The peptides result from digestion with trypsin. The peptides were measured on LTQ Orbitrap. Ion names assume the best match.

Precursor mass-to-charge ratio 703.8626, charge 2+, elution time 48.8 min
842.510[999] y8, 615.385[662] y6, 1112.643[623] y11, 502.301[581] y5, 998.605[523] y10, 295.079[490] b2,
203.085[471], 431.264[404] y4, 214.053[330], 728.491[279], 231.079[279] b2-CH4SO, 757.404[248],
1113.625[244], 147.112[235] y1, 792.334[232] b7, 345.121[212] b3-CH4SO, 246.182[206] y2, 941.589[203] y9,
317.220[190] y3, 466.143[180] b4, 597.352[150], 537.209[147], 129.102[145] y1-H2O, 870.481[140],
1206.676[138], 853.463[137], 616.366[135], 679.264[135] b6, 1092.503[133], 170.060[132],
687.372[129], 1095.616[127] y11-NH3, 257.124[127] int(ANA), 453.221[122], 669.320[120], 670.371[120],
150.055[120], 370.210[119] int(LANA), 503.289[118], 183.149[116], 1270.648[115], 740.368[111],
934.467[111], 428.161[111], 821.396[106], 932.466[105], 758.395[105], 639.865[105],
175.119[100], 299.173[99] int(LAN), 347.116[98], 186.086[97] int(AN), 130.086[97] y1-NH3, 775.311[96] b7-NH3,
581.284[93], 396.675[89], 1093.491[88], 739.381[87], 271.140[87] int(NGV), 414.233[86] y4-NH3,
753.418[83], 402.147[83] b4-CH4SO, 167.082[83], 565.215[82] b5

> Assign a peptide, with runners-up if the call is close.
M[Oxidation]M[Oxidation]NGVNILANAVK
Certainty: very high

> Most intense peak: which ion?
m/z 842.510 is labelled y8, which refers to the last 8 residues (NILANAVK), charge 1+.

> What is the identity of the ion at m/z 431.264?
The signal at m/z 431.264 corresponds to y4, namely the last 4 residues (NAVK), charge 1+.

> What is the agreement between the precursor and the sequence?
The calculated m/z comes out at 703.8602, for an error of +3.5 ppm.